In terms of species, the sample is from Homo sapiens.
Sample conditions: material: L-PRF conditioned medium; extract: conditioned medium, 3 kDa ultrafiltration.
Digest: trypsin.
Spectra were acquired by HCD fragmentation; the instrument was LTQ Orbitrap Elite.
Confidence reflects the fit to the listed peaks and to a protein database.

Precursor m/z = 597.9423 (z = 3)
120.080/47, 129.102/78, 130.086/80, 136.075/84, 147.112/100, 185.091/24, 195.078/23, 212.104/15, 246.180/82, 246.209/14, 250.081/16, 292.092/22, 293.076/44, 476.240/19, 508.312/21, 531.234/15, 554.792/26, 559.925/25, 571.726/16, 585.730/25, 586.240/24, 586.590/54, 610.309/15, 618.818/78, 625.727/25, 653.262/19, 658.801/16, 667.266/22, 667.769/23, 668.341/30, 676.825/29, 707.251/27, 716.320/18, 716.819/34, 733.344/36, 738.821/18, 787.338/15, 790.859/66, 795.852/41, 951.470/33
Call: NPDNDERPWC(cam)YVVK (confident, 99%)
Modified residues: carbamidomethylation on C10 | Formula: C78H114N22O25S | Precursor mass error: +0.3 ppm | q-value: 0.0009 | From protein: Hepatocyte growth factor activator serine protease (HGFAC, Q04756) | Position in protein: 340-353 | Taxon: Homo sapiens | Neutral mass: 1790.805 Da | Residues whose order the peaks leave open: N4-D5, E6-R7, P8-W9, Y11-V12
Fragment ions: [(129.102, "y1-H2O"), (130.086, "y1-NH3"), (136.075, "Y immonium"), (147.112, "y1"), (195.078, "b2-NH3"), (212.104, "b2"), (246.180, "y2"), (476.240, "y7++"), (508.312, "y4"), (559.925, "y13+++"), (618.818, "y9++"), (668.341, "y5"), (733.344, "y11++"), (790.859, "y12++"), (951.470, "y7")]